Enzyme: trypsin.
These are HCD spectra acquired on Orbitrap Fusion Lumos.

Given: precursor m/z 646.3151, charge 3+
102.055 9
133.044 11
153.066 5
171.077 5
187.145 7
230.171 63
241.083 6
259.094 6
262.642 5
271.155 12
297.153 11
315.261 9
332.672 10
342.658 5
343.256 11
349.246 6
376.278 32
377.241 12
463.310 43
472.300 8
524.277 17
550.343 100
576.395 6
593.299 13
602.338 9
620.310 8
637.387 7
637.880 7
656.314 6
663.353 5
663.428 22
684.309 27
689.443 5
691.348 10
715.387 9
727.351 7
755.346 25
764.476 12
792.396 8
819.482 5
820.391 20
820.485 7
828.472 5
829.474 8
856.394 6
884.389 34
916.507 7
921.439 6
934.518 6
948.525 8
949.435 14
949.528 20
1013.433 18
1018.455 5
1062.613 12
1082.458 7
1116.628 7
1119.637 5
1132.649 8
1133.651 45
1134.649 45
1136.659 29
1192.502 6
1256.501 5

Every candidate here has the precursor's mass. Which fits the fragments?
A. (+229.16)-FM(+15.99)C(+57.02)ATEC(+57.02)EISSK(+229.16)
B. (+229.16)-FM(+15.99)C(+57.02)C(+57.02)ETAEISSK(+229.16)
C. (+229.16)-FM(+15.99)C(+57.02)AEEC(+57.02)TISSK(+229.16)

Chosen: C ((+229.16)-FM(+15.99)C(+57.02)AEEC(+57.02)TISSK(+229.16)).

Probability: 0.99
Fragment annotation: 102.055 -> immonium E | 133.044 -> immonium C(cam) | 230.171 -> tag ion | 349.246 -> a1 | 376.278 -> y1 | 377.241 -> b1 | 463.310 -> y2 | 524.277 -> b2 | 550.343 -> y3 | 620.310 -> b3-CH4SO | 656.314 -> a3 | 663.428 -> y4 | 684.309 -> b3 | 691.348 -> b4-CH4SO | 727.351 -> a4 | 755.346 -> b4 | 764.476 -> y5 | 820.391 -> b5-CH4SO | 856.394 -> a5 | 884.389 -> b5 | 949.435 -> b6-CH4SO | 1013.433 -> b6 | 1256.501 -> b8-H2O